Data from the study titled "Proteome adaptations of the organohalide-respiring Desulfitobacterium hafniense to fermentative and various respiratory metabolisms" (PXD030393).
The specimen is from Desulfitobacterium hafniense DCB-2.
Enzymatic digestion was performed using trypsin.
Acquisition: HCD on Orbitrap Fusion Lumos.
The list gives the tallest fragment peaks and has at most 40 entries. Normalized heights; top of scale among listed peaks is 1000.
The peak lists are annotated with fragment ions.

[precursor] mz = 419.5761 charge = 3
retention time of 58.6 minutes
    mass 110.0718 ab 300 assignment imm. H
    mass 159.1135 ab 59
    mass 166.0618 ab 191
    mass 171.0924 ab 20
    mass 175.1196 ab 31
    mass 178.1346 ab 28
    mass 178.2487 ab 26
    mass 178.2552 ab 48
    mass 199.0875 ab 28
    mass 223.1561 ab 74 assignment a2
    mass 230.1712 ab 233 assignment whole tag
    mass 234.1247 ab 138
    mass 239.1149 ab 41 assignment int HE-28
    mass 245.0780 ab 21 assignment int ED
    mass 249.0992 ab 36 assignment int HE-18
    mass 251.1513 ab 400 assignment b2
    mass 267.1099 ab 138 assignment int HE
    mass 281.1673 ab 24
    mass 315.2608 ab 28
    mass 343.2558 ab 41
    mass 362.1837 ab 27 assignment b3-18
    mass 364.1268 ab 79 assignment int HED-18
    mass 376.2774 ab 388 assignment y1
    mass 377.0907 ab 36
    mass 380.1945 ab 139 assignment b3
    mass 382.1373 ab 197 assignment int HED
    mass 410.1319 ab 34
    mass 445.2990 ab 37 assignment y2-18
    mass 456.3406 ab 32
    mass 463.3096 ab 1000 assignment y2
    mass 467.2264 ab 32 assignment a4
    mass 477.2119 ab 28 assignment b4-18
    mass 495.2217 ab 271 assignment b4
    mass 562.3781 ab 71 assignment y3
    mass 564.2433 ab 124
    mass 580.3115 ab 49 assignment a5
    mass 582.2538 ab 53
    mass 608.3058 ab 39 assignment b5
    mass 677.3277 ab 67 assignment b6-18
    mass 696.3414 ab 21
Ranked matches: {"IHEDLSVSK(tmt)": "firm, 99%"}
PTMs: a TMT 6/10/11-plex tag on K9
Precursor error: +7.1 ppm
Cleavages seen: 7 of 8
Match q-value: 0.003
From protein: Ribose-phosphate pyrophosphokinase (prs, B8FY56)
Position in protein: 302-310
Measured neutral mass: 1255.706 Da
Stretches of unproven order: I1-H2